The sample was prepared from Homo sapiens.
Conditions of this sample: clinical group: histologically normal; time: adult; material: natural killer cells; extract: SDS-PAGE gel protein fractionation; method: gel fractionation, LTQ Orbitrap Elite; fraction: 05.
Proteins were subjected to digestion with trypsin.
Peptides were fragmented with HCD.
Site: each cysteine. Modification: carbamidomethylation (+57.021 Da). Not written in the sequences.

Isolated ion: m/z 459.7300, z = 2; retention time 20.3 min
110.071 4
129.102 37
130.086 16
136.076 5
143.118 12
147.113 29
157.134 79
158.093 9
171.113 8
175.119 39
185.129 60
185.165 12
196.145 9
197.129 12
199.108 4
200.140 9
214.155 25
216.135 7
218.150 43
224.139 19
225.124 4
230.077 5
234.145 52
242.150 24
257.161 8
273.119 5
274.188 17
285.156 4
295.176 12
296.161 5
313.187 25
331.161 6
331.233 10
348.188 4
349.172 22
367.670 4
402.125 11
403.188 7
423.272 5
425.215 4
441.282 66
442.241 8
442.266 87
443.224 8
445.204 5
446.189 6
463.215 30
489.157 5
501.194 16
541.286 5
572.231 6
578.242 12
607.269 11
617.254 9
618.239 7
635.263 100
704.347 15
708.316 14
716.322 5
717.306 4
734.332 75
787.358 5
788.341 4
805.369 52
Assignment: LAVGDNN(deam)SK
Confidence in the match: likely
Other contenders: LAVGDN(deam)NSK (unlikely)
Species: Homo sapiens
Observed mass: 917.445 Da
Fragment matches (top candidate): y1 at 147.113, y2 at 234.145, y3 at 349.172, y4 at 463.215, y5 at 578.242, y6 at 635.263, y7 at 734.332, y7++ at 367.670, y8 at 805.369, y8++ at 403.188, b2 at 185.129, y1-H2O at 129.102, y1-NH3 at 130.086, y2-H2O at 216.135, y3-H2O at 331.161, y4-H2O at 445.204, y4-NH3 at 446.189, y6-H2O at 617.254, y6-NH3 at 618.239, y7-H2O at 716.322, y7-NH3 at 717.306, y8-H2O at 787.358, y8-NH3 at 788.341, a2 at 157.134, internal-AV-CO at 143.118, internal-AV at 171.113, internal-DN at 230.077, internal-GDNN(deam) at 402.125